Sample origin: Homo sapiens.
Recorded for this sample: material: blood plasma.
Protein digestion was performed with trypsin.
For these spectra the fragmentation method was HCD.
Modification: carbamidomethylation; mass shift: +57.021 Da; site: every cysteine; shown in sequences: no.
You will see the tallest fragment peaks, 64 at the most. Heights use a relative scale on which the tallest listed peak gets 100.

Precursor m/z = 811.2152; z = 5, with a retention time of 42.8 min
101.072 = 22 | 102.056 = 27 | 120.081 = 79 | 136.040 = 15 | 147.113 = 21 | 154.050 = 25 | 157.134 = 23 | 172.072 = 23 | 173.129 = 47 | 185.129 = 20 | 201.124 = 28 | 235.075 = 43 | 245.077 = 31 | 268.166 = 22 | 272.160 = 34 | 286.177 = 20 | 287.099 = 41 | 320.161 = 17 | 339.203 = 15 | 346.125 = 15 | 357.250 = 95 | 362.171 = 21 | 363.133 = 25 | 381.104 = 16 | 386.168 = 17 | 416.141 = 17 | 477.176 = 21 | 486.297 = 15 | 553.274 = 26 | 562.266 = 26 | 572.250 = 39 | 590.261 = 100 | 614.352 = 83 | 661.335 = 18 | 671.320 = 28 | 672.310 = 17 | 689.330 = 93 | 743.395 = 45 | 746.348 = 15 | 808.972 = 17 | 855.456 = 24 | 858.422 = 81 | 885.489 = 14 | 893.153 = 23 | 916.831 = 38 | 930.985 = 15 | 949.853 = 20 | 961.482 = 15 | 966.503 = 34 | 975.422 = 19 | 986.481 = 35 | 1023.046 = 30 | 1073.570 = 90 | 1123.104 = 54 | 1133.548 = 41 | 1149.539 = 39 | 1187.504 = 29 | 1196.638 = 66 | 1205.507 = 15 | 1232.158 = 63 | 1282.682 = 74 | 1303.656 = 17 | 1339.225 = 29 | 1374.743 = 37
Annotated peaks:
101.07 → imm(Q)
102.06 → imm(E)
120.08 → imm(F)
147.11 → y1
157.13 → internal AL-CO
172.07 → internal GN
173.13 → internal TV-CO
185.13 → internal AL
201.12 → internal TV
235.08 → b2
245.08 → internal DE
268.17 → internal ALT-H2O
272.16 → internal TVA
286.18 → internal ALT
287.10 → internal GND
320.16 → internal TAF
346.13 → internal DET
357.25 → y3
363.13 → b3
386.17 → internal VGND
416.14 → internal GNDE
477.18 → b5
486.30 → y4
562.27 → a6
572.25 → b6-H2O
590.26 → b6
614.35 → y6
661.34 → a7
671.32 → b7-H2O
672.31 → b7-NH3
689.33 → b7
743.40 → y7
746.35 → b8
855.46 → y24 3+
858.42 → y8
893.15 → y25 3+
916.83 → y26 3+
930.99 → y17 2+
949.85 → y27 3+
966.50 → y18 2+
975.42 → b10
986.48 → y9
1023.05 → y19 2+
1073.57 → y20 2+
1123.10 → y21 2+
1133.55 → y10
1187.50 → b12-H2O
1196.64 → y22 2+
1205.51 → b12
1232.16 → y23 2+
1282.68 → y24 2+
1303.66 → y12
1339.23 → y25 2+
1374.74 → y26 2+
Likeliest peptide: SM[+15.9949]QGGLVGNDETVALTAFVTIALHHGLAVFQDEGAEPLK, very strong
Mods: oxidation on M2; Calculated monoisotopic mass: 4051.0361 Da; Precursor error: +0.9 ppm; Explained intensity: 91%; Cleavages seen: 27 of 38; Neutral mass: 4051.040 Da; Stretches of unproven order: S1-M2, N9-D10, E11-T12, L23-L27, A28-V29, G34-A35, P37-L38